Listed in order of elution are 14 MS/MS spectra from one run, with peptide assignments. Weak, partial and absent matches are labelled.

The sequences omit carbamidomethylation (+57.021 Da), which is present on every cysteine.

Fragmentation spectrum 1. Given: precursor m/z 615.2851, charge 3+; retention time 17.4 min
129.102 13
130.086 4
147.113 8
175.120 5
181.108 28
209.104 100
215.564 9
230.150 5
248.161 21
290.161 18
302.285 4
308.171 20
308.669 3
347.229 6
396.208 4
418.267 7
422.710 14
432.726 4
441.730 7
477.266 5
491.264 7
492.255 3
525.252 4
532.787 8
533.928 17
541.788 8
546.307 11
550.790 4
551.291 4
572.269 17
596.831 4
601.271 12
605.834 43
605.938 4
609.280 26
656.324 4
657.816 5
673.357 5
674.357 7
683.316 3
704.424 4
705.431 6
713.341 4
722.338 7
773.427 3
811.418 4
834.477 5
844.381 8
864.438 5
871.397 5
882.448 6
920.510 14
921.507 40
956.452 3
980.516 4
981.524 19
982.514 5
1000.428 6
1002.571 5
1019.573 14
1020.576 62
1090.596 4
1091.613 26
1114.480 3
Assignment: EDREIGGGGEGGGGGGGGGRR (highly likely)
What each peak is: 175.120 = y1 +R | 308.669 = y7^2+ | 673.357 = y8 +G | 422.710 = y11^2+ +GGG | 601.271 = y16^2+ | 657.816 = y17^2+ +I | 722.338 = y18^2+ +E | 533.928 = y19^3+ +R | 572.269 = y20^3+ +D | 871.397 = b9 | 1000.428 = b10 +E | 1114.480 = b12 +GG | 656.324 = y8-17 | 713.341 = y9-17 | 609.280 = precursor-18^3+

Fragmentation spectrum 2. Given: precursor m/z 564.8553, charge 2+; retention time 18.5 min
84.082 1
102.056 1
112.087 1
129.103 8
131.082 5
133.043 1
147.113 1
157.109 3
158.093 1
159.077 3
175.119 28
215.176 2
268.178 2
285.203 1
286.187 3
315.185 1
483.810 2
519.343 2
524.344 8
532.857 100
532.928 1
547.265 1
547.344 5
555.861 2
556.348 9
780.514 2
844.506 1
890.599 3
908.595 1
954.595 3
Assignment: RKPM[Oxidation]ALIKR (highly likely)
What each peak is: 175.119 = y1 +R | 844.506 = y7 | 285.203 = b2 +RK | 954.595 = b8 | 157.109 = y1-18 | 158.093 = y1-17 | 286.187 = y2-17 | 780.514 = y7-64 | 268.178 = b2-17 | 890.599 = b8-64 | 532.857 = precursor-64^2+ | 555.861 = precursor-18^2+ | 556.348 = precursor-17^2+ | 84.082 = imm. K-17 | 112.087 = imm. R-17

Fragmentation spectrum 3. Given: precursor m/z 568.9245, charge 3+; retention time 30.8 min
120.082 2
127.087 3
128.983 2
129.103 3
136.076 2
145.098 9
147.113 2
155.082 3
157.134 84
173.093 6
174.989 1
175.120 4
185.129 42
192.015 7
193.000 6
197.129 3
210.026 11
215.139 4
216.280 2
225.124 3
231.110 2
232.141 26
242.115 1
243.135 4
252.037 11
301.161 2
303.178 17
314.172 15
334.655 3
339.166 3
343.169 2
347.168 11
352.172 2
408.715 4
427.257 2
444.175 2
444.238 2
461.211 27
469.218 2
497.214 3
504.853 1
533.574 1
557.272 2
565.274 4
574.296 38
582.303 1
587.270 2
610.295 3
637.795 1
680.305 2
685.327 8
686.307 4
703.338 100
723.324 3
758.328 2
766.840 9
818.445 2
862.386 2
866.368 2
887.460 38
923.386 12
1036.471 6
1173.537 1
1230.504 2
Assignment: ATSGNTHLGGEDFDQR (almost certain)
What each peak is: 175.120 = y1 +R | 303.178 = y2 +Q | 565.274 = y4 +FD | 680.305 = y5 +D | 866.368 = y7 +GE | 923.386 = y8 +G | 1036.471 = y9 +L | 1173.537 = y10 +H | 587.270 = y10^2+ | 637.795 = y11^2+ +T | 723.324 = y13^2+ +GN | 766.840 = y14^2+ +S | 173.093 = b2 +AT | 686.307 = y12-17^2+ | 758.328 = y14-17^2+ | 155.082 = b2-18 | 242.115 = b3-18 | 145.098 = a2 | 120.082 = imm. F

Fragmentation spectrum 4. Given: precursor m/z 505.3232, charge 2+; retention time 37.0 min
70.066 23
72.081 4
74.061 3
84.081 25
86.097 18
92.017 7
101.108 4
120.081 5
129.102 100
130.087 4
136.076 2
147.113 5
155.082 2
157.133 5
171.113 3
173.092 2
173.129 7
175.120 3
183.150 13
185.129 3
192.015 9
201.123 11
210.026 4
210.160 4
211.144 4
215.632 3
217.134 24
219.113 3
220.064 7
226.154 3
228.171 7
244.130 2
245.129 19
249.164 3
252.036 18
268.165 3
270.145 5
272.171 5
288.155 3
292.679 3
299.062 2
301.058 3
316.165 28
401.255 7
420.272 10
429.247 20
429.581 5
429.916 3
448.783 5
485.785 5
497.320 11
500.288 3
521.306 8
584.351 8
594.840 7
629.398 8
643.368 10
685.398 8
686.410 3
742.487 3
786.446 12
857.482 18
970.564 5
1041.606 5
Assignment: LGPLGLSPKK (highly likely)
What each peak is: 147.113 = y1 +K | 629.398 = y6 | 742.487 = y7 +L | 420.272 = y8^2+ +P | 448.783 = y9^2+ +G | 171.113 = b2 +LG | 268.165 = b3 +P | 129.102 = y1-18 | 130.087 = y1-17 | 70.066 = imm. P | 84.081 = imm. K-17 | 86.097 = imm. L/I | 101.108 = imm. K
Likely interfering peptide: KVPFAIATTSPKPR, 3+, precursor 504.97. Ions: 175.120 = y1 | 228.171 = b2 | 272.171 = y2 | 497.320 = y4 | 584.351 = y5 | 685.398 = y6 | 786.446 = y7 | 857.482 = y8 | 970.564 = y9 | 1041.606 = y10

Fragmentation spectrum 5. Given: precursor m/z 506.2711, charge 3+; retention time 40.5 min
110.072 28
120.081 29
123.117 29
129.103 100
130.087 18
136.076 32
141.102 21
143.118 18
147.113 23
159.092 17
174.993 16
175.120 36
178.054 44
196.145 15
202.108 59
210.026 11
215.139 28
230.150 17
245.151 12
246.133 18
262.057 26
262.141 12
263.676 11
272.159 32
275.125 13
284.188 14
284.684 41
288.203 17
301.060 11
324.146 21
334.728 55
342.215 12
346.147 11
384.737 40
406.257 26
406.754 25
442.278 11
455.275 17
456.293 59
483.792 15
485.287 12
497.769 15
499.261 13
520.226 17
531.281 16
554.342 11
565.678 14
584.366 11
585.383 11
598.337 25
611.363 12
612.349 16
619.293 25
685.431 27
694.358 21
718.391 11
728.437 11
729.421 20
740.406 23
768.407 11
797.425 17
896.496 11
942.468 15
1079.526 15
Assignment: ARGLGVGSSLVEEDK (highly likely)
What each peak is: 147.113 = y1 +K | 262.141 = y2 +D | 520.226 = y4 +EE | 619.293 = y5 +V | 455.275 = b5 | 554.342 = b6 +V | 611.363 = b7 +G | 129.103 = y1-18 | 130.087 = y1-17 | 768.407 = b9-17

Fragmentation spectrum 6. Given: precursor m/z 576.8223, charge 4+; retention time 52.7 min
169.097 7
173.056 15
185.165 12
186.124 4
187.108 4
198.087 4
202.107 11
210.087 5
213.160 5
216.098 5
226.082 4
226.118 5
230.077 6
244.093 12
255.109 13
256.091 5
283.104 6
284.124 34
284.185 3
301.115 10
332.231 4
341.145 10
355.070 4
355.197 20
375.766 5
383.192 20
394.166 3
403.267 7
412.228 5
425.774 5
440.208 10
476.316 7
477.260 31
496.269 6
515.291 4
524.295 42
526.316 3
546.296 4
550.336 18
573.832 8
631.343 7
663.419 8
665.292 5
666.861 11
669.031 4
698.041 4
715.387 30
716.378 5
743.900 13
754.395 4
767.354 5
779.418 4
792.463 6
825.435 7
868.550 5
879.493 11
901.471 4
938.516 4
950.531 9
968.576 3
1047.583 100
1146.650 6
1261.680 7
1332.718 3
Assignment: VISPEIESGKNVLIAAHGNSLR (highly likely)
What each peak is: 546.296 = y5 | 754.395 = y7 +AH | 825.435 = y8 +A | 938.516 = y9 +I | 669.031 = y19^3+ | 698.041 = y20^3+ +S | 213.160 = b2 +VI | 185.165 = a2
Likely interfering peptide: GDAGPADVPASEIFAGKK, 3+, precursor 577.30. Ions: 173.056 = b2 | 244.093 = b3 | 301.115 = b4 | 332.231 = y3 | 403.267 = y4 | 550.336 = y5 | 663.419 = y6 | 792.463 = y7 | 879.493 = y8 | 950.531 = y9 | 1047.583 = y10 | 1146.650 = y11 | 1261.680 = y12 | 1332.718 = y13

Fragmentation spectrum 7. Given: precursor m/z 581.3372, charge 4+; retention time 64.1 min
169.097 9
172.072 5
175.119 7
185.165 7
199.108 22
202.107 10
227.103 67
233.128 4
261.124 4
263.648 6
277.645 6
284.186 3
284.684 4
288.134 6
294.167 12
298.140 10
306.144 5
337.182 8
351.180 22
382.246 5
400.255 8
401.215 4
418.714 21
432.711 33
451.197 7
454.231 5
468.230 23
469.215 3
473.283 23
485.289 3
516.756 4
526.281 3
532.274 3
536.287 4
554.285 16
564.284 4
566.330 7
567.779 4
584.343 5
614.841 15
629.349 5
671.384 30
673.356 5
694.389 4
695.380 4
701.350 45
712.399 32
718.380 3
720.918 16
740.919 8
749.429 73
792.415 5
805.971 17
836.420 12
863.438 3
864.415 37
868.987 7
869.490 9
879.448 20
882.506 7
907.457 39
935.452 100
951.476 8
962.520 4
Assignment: KGLTPSQIGVILRDSNGIAQVR (highly likely)
What each peak is: 175.119 = y1 +R | 473.283 = y4 +AQV | 614.841 = y11^2+ | 671.384 = y12^2+ +I | 720.918 = y13^2+ +V | 749.429 = y14^2+ +G | 805.971 = y15^2+ +I | 400.255 = b4 | 584.343 = b6 +PS | 712.399 = b7 +Q | 882.506 = b9 +IG | 868.987 = b17^2+ | 740.919 = y14-17^2+ | 169.097 = b2-17 | 382.246 = b4-18 | 566.330 = b6-18 | 694.389 = b7-18 | 869.490 = b17^2+ iso1

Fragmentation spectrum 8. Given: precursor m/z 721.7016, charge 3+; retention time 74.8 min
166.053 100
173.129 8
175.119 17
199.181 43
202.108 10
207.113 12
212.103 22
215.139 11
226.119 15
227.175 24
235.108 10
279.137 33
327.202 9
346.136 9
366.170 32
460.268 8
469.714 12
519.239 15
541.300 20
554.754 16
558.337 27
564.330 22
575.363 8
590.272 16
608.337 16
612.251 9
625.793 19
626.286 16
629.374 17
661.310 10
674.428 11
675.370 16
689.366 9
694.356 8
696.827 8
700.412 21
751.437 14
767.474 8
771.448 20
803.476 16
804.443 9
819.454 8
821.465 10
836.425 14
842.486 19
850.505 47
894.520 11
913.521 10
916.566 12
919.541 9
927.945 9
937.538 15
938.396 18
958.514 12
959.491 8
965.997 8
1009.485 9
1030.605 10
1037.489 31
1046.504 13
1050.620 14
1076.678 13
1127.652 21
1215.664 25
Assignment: GGGGQEPAPGSAAAAAAAAAAGLAAAR (highly likely)
What each peak is: 175.119 = y1 +R | 558.337 = y6 | 629.374 = y7 +A | 700.412 = y8 +A | 771.448 = y9 +A | 842.486 = y10 +A | 913.521 = y11 +A | 959.491 = y23-17^2+

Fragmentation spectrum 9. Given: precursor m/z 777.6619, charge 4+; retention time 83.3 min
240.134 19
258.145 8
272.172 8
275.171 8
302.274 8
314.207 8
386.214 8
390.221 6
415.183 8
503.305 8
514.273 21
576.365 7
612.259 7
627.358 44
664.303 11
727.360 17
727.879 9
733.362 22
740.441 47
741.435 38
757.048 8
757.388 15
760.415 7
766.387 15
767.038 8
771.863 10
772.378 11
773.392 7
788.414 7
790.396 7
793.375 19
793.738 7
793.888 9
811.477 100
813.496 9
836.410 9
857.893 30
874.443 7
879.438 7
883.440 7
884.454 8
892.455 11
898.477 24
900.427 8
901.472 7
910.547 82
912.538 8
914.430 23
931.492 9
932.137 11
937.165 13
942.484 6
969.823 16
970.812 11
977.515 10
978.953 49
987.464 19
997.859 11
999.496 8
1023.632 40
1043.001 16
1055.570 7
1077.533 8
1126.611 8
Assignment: AEVDPNKRAGEMTADEIEKLVAIIQNPR (highly likely)
What each peak is: 272.172 = y2 +PR | 386.214 = y3 +N | 514.273 = y4 +Q | 627.358 = y5 +I | 740.441 = y6 +I | 811.477 = y7 +A | 910.547 = y8 +V | 1023.632 = y9 +L | 576.365 = y10^2+ +K | 898.477 = y24^3+ | 415.183 = b4 | 793.375 = b15^2+ | 857.893 = b16^2+ +E | 914.430 = b17^2+ +I | 978.953 = b18^2+ +E | 1043.001 = b19^2+ +K | 733.362 = b20^3+ +L | 766.387 = b21^3+ +V | 240.134 = EK-18 internal | 258.145 = EK internal

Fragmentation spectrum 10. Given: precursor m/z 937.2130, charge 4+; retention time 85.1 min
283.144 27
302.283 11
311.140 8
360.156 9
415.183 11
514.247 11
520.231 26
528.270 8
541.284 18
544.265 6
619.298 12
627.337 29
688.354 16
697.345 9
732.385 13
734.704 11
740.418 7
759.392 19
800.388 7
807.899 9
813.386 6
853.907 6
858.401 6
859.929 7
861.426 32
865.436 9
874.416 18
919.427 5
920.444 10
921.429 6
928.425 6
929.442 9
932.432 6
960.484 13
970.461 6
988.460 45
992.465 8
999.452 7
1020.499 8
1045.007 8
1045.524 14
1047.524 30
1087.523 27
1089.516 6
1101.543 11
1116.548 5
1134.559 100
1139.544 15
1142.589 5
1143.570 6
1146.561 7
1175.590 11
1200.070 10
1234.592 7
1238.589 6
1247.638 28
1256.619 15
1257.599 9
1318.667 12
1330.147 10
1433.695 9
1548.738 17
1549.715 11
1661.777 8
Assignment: FYPAETKNDKDFAEKLAAPFDLFVNDAFGTAHR (highly likely)
What each peak is: 541.284 = y5 | 688.354 = y6 +F | 759.392 = y7 +A | 874.416 = y8 +D | 988.460 = y9 +N | 1087.523 = y10 +V | 544.265 = y10^2+ | 1234.592 = y11 +F | 853.907 = y15^2+ | 970.461 = y26^3+ | 311.140 = b2 +FY | 1020.499 = b18^2+ | 1142.589 = b20^2+ +PF | 1200.070 = b21^2+ +D | 800.388 = b21^3+ | 1256.619 = b22^2+ +L | 1330.147 = b23^2+ +F | 1101.543 = y20-17^2+ | 1247.638 = b22-18^2+ | 283.144 = a2 | 360.156 = PFD internal

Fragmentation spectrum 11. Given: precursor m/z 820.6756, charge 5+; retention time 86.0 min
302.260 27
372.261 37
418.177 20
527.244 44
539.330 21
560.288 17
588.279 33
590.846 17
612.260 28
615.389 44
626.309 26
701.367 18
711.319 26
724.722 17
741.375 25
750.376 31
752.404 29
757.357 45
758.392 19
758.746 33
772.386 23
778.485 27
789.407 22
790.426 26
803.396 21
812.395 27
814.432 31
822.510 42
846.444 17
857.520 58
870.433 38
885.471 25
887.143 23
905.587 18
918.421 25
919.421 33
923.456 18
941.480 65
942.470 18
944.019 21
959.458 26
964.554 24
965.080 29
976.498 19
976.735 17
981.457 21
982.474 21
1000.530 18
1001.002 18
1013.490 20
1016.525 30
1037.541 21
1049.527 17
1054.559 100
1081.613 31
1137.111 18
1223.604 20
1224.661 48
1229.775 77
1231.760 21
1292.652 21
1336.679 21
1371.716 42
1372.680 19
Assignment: HIQLAVRNDEELNKLLGEVTIASGGVLPNIHAVLLPKK (about even)
What each peak is: 372.261 = y3 +PKK | 905.587 = y8 | 1229.775 = y11 +PNI | 615.389 = y11^2+ | 778.485 = y15^2+ | 857.520 = y17^2+ +AS | 944.019 = b16^2+ | 724.722 = b19^3+ +GEV | 1137.111 = b20^2+ +T | 701.367 = b12-17^2+ | 758.392 = b13-17^2+

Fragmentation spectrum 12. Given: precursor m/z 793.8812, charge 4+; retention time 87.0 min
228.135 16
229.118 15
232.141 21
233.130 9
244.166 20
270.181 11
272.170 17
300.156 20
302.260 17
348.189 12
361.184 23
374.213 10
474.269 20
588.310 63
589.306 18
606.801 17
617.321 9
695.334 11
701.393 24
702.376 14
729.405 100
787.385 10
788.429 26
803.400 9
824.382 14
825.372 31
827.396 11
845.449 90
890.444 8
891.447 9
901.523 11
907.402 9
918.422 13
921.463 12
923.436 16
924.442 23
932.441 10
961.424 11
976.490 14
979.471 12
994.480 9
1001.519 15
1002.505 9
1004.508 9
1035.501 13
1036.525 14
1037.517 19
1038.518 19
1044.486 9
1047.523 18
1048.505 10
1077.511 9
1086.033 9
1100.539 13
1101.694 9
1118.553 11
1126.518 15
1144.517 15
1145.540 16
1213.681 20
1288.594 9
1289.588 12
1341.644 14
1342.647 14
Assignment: DALNGEGPTFTIDVSDHSLSDGVGSLNLEGR (highly likely)
What each peak is: 232.141 = y2 +GR | 361.184 = y3 +E | 474.269 = y4 +L | 588.310 = y5 +N | 701.393 = y6 +L | 788.429 = y7 +S | 845.449 = y8 +G | 921.463 = y18^2+ | 1035.501 = y20^2+ +ID | 1086.033 = y21^2+ +T | 300.156 = b3 +DAL | 1077.511 = y21-17^2+ | 1342.647 = y26-18^2+
Likely interfering peptide: LGVIASEEEDTPVLVEEAFNSK, 3+, precursor 792.73. Ions: 270.181 = b3 | 348.189 = y3 | 695.334 = y6 | 824.382 = y7

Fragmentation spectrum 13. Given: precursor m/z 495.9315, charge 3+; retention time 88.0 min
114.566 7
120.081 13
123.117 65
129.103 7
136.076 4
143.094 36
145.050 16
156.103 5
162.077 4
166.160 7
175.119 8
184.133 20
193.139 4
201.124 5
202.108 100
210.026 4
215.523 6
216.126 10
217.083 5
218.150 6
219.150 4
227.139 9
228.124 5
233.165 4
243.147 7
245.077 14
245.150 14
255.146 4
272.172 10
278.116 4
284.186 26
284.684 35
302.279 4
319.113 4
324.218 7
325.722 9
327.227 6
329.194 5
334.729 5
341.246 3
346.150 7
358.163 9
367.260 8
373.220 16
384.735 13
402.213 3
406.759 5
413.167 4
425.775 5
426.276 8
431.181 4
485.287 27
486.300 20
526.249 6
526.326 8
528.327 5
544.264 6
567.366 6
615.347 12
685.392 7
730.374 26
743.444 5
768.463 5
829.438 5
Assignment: ISVDELVDEITPR (almost certain)
What each peak is: 175.119 = y1 +R | 272.172 = y2 +P | 373.220 = y3 +T | 486.300 = y4 +I | 615.347 = y5 +E | 730.374 = y6 +D | 829.438 = y7 +V | 201.124 = b2 +IS | 544.264 = b5 +VDE | 255.146 = y2-17 | 526.249 = b5-18

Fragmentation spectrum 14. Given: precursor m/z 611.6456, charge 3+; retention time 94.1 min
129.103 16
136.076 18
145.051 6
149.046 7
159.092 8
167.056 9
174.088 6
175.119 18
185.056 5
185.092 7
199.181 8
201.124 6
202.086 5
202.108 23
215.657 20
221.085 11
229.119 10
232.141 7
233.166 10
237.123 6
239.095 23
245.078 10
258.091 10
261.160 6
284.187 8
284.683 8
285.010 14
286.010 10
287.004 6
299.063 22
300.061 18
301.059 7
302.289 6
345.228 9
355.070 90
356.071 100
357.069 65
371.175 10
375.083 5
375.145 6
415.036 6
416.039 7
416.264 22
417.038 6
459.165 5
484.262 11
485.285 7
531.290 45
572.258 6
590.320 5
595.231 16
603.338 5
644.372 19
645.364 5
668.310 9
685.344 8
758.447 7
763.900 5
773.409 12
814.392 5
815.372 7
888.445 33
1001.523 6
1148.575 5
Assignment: NSPCILFIDEIDAIGR (almost certain)
What each peak is: 175.119 = y1 +R | 232.141 = y2 +G | 345.228 = y3 +I | 416.264 = y4 +A | 531.290 = y5 +D | 644.372 = y6 +I | 773.409 = y7 +E | 888.445 = y8 +D | 1001.523 = y9 +I | 1148.575 = y10 +F | 202.086 = b2 +NS | 459.165 = b4 +PC | 572.258 = b5 +I | 685.344 = b6 +L | 185.056 = b2-17 | 668.310 = b6-17 | 814.392 = b7-18 | 815.372 = b7-17 | 174.088 = a2 | 371.175 = PCI internal | 484.262 = PCIL internal

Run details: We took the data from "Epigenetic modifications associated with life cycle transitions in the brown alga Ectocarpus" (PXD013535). The sample was taken from Ectocarpus siliculosus. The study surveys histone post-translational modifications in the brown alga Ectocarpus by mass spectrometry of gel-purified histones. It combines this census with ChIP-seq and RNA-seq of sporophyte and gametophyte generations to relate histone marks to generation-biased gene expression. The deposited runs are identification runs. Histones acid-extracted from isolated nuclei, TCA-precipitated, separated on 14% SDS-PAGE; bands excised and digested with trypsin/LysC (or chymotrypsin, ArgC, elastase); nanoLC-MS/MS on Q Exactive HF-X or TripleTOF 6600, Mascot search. Sample conditions: strain: Ec32; material: histones from isolated nuclei; extract: acid-extracted histones, SDS-PAGE gel band, protease digest. The proteins were cleaved with trypsin. Note that the data were acquired on Q Exactive HF-X with HCD fragmentation.